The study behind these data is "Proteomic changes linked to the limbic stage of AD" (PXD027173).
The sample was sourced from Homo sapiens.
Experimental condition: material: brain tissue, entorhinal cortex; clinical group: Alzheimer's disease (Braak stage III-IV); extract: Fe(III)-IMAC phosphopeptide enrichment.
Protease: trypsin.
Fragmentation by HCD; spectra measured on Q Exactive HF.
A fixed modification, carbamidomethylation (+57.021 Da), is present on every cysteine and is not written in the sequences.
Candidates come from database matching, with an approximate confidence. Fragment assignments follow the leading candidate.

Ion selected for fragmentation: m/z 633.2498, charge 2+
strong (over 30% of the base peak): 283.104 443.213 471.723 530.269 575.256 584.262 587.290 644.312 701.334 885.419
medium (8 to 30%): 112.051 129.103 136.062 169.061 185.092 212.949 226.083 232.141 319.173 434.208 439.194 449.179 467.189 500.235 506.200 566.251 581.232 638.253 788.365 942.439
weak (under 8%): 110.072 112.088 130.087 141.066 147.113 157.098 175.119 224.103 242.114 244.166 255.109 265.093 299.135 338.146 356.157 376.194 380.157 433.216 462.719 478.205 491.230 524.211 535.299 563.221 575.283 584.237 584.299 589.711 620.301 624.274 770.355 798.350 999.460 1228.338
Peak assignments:
443.213  y11++
701.334  y9
283.104  b4-H3PO4
584.262  p-H3PO4++
644.312  y8
885.419  y11
530.269  y6
471.723  y12++
587.290  y7
788.365  y10
226.083  b3-H3PO4
581.232  b8-H3PO4
467.189  b6-H3PO4
169.061  b2-H3PO4
500.235  y13++
434.208  y11-H2O++
638.253  b9-H3PO4
185.092  internal PS
319.173  y3
232.141  y2
942.439  y12
242.114  internal GPS
999.460  y13
175.119  y1
157.098  internal PS-CO
376.194  y4
524.211  b7-H3PO4
462.719  y12-H2O++
299.135  internal GGPS
770.355  y10-H2O
380.157  b5-H3PO4
491.230  y13-H2O++
356.157  internal PSGGG
433.216  y5
224.103  internal GPS-H2O
112.088  immonium R-NH3
Peptide matches:
* (+42.01)-S(+79.97)GGGPSGGGPGGSGR | firm, 99%
PTMs: acetylation on the N-terminus and phosphorylation on S1
Formula: C45H73N18O23P
Monoisotopic mass: 1264.4834 Da
Matched intensity: 75%
Cleavages seen: 13 of 14
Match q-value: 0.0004
Neutral mass: 1264.485 Da
Order not shown by the fragments: S1-G2